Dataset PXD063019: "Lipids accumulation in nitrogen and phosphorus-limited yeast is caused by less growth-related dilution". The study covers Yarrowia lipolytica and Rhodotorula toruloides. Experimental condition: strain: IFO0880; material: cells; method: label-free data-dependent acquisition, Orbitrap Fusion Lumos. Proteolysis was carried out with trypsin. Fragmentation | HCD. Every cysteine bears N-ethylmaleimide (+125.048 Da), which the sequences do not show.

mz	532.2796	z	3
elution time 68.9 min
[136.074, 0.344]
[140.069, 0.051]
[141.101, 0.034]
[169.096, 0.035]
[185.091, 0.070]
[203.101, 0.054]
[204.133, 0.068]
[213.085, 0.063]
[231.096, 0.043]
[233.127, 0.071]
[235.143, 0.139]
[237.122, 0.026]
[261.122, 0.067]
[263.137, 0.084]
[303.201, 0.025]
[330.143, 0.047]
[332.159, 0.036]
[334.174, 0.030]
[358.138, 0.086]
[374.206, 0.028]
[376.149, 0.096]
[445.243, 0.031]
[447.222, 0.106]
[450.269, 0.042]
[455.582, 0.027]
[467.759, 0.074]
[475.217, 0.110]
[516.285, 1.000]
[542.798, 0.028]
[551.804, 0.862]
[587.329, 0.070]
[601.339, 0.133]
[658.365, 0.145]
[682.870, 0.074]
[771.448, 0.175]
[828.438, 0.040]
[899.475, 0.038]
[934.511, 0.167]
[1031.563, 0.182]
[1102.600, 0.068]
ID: ETYVAPYLAHFVGK
Certainty: very strong, 99%
Precursor mass error: -1.4 ppm; Cleavages seen: 11 of 13; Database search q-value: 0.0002; Order not shown by the fragments: E1-T2, G13-K14
Peak labels: y9++ 516.285, y10++ 551.804, imm Y 136.074, y9 1031.563, y7 771.448, y8 934.511, y6 658.365, internal YV-CO 235.143, y11++ 601.339, b4-H2O 475.217, b3-H2O 376.149, internal YV 263.137, y12++ 682.870, y8++ 467.759, internal PY-CO 233.127, y5 587.329, y10 1102.600, y2 204.133, internal PY 261.122, b2-H2O 213.085, a2 203.101, b2 231.096, y4 450.269, internal APY 332.159, internal AP 169.096, internal AP-CO 141.101, internal APYL 445.243, internal YVA 334.174, internal PYL 374.206, y12+++ 455.582, y3 303.201